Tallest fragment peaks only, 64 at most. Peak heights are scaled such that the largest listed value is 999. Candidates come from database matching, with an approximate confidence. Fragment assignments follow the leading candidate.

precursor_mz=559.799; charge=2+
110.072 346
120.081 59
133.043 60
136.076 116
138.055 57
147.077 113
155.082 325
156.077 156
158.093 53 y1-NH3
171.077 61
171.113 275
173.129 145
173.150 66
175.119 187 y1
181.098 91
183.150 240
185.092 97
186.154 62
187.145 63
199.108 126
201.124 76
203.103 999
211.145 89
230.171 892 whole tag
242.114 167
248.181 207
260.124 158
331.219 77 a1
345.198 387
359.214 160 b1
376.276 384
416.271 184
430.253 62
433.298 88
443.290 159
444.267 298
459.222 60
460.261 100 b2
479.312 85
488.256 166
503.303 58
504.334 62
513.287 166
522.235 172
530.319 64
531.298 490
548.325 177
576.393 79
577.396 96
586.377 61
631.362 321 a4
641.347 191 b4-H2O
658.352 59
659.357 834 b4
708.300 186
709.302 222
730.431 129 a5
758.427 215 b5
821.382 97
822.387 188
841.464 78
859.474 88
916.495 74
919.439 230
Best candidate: [TMT6plex]-ETQAVANR at M+1 (confidence 0.75) or [TMT6plex]-ETQAVAN[Deamidated]R (confidence 0.10)

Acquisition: The sample derives from Mus musculus. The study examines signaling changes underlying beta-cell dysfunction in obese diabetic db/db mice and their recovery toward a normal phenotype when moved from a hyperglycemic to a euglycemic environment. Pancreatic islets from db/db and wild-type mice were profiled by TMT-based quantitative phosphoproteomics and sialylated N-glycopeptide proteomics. Recorded for this sample: strain: C57BL/6J; material: pancreatic islets.